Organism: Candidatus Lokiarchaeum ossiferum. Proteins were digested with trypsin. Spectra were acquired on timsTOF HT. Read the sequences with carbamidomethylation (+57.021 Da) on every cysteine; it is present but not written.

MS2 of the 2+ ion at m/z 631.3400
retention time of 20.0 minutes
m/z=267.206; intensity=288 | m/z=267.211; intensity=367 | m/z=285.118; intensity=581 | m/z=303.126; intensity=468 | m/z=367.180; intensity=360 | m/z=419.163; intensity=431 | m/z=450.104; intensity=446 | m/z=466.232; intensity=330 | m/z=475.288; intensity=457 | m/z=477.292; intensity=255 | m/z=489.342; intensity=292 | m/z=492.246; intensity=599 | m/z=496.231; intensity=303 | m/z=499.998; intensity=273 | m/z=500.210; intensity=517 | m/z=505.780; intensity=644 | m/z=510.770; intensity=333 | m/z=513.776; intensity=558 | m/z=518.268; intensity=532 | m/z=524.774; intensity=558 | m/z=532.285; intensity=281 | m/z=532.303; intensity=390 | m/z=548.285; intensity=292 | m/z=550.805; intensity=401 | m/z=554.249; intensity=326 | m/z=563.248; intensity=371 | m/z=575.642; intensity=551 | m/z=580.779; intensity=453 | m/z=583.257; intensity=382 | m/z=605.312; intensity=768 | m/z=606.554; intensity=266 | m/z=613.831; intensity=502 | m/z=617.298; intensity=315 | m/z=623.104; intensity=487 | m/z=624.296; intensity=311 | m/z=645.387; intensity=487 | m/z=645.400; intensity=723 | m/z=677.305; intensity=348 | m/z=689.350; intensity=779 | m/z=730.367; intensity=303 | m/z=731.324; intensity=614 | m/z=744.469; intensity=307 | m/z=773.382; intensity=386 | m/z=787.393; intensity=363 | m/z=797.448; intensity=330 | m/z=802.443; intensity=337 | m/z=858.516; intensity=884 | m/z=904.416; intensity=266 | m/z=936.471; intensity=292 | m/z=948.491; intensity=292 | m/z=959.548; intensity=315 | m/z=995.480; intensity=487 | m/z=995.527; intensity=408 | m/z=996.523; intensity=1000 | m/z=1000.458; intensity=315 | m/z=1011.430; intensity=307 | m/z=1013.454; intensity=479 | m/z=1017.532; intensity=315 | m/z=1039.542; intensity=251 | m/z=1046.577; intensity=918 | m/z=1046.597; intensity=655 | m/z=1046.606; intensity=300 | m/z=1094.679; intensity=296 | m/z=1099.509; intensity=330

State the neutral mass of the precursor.
1260.665 Da = 2 × (m/z − 1.00728).

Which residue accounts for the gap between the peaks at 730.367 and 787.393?
The separation is 57.026, consistent with glycine (G) at residue mass 57.021.

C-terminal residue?
That is lysine (K).

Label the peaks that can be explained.
y4 at 475.288, y5 at 532.303, y6 at 645.387, y7 at 744.469, y8 at 858.516, y9 at 959.548, y10 at 1046.577, b3 at 303.126, b6 at 617.298, b7 at 730.367, b8 at 787.393, b3-H2O at 285.118, b5-H2O at 500.210

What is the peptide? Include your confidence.
1) SQSTNVLGEAKK - almost certain

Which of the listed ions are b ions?
b3, b6, b7 and b8.

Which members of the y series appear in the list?
y4, y5, y6, y7, y8, y9 and y10.

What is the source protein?
Immunoglobulin G-binding protein A (spa, P38507, Staphylococcus aureus), residues 134 to 145.